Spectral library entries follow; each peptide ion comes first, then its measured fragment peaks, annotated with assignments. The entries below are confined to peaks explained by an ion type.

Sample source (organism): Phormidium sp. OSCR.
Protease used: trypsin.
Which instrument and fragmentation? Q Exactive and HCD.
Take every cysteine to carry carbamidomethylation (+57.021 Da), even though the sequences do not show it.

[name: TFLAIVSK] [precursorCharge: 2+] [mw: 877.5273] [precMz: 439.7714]
mass/charge	Abundance	Ion
72.081	17	imm(V)
74.061	11	a1
84.081	11	imm(K-NH3)
86.097	100	imm(L/I)
120.081	29	imm(F)
129.102	14	y1-H2O
130.086	3	y1-NH3
147.113	5	y1
157.134	5	internal LA-CO
185.129	6	internal LA
221.128	64	a2
234.144	9	y2
249.123	13	b2
298.212	8	internal LAI
333.213	8	y3
446.295	3	y4
517.333	8	y5
630.419	9	y6
//
Estimated probability: 0.99

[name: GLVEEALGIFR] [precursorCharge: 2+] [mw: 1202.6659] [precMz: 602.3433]
mass/charge	Abundance	Ion
84.045	7	imm(E-H2O)
86.097	64	imm(L/I)
102.055	8	imm(E)
120.081	21	imm(F)
143.117	92	a2
171.112	66	b2
175.119	25	y1
201.123	27	internal VE-CO
229.117	47	internal VE
270.181	33	b3
305.160	13	y2-NH3
322.186	30	y2
330.127	6	internal EEA
358.159	12	internal VEE
399.219	7	b4
429.196	9	internal VEEA
435.271	12	y3
492.291	88	y4
605.375	47	y5
676.412	69	y6
805.455	83	y7
916.479	12	y8-H2O
934.497	100	y8
1033.562	22	y9
//
Estimated probability: 0.99

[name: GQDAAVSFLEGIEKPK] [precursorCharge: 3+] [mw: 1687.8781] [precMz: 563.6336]
mass/charge	Abundance	Ion
120.081	100	imm(F)
129.102	98	y1-H2O
143.118	37	internal AV-CO
147.112	28	y1
159.076	29	internal DA-CO
169.061	99	b2-NH3
171.113	38	internal AV
186.087	80	b2
187.071	65	internal DA
244.165	60	y2
258.107	96	internal DAA
261.159	27	internal FL
284.087	26	b3-NH3
300.156	23	internal LEG
301.115	39	b3
372.260	28	y3
501.301	26	y4
574.321	30	y10++
671.408	78	y6
800.449	68	y7
913.533	39	y8
1060.602	27	y9
1147.631	88	y10
//
Estimated probability: 0.99